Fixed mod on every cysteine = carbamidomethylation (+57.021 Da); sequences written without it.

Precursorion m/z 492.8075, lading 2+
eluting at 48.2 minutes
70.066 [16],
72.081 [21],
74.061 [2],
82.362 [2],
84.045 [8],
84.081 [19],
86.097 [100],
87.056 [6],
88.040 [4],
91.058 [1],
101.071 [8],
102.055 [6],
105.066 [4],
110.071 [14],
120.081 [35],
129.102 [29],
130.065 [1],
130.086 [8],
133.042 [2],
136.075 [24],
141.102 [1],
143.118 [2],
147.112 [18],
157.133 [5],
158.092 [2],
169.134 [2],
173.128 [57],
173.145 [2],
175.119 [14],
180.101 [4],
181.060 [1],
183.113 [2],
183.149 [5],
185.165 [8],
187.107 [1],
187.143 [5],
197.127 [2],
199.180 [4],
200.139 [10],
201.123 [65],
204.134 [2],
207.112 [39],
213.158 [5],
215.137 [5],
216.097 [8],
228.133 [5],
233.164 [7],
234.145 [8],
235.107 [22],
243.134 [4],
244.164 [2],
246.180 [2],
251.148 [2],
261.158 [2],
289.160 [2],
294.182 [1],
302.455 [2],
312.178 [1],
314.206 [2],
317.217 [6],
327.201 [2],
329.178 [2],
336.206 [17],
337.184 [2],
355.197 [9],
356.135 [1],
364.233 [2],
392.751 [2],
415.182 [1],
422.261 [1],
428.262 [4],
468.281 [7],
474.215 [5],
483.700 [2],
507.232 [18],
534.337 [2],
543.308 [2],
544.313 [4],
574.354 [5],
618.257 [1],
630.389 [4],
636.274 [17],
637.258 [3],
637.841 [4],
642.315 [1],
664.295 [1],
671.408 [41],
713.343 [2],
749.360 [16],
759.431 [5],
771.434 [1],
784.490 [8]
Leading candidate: TVIPGTVIGK, 0.99
Mods: none | Intensity explained: 54% | Bond coverage: 7 of 9 | Protein: Peptidase M20 dimerisation domain-containing protein (A0A7M7HCK2) | Protein positions: 334-343 | Stretches of unproven order: T1-V2, T6-V7
Annotation:
147.112 y1
204.134 y2
317.217 y3
574.354 y6
671.408 y7
336.206 y7^2+
784.490 y8
392.751 y8^2+
201.123 b2
314.206 b3
468.281 b5
129.102 y1-18
130.086 y1-17
187.107 y2-17
327.201 y7-18^2+
183.113 b2-18
74.061 a1
173.128 a2
185.165 internal VI-28
213.158 internal VI
355.197 internal PGTV
70.066 immonium P
72.081 immonium V
84.081 immonium K-17
86.097 immonium L/I

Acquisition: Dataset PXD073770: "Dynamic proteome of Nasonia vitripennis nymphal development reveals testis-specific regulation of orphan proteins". This one is from Nasonia vitripennis. enzyme=trypsin. Data were collected on Q Exactive HF.